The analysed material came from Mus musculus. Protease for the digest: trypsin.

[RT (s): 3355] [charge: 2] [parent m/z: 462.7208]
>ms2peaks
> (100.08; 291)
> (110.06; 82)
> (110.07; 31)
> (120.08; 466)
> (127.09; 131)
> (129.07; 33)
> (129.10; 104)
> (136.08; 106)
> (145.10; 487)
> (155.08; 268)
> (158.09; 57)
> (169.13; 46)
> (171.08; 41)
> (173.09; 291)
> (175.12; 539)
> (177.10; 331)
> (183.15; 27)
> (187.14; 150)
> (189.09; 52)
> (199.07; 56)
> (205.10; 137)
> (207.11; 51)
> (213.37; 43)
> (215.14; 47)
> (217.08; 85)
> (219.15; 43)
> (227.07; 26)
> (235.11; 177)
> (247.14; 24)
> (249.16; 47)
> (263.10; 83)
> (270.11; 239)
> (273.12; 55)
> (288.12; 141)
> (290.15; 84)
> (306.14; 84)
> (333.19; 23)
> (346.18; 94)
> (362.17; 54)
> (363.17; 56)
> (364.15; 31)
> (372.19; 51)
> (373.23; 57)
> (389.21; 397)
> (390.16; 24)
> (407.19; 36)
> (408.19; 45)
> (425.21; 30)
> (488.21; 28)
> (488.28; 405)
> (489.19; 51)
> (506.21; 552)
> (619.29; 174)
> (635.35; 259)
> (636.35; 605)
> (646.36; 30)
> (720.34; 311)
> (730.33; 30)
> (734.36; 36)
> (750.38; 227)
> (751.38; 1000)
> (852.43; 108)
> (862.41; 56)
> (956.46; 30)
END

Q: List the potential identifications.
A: GFTIC[Carbamidomethyl]GNR (very high)

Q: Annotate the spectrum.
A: 120.08 is imm F | 158.09 is y1-NH3 | 175.12 is y1 | 177.10 is a2 | 205.10 is b2 | 306.14 is b3 | 346.18 is y3 | 425.21 is y7-H2O²⁺ | 489.19 is y4-NH3 | 506.21 is y4 | 619.29 is y5 | 720.34 is y6
Likely interfering peptide: ATDFVVDR/2 at m/z 461.73, with 173.09 is b2 | 290.15 is y2 | 389.21 is y3 | 488.28 is y4 | 635.35 is y5 | 750.38 is y6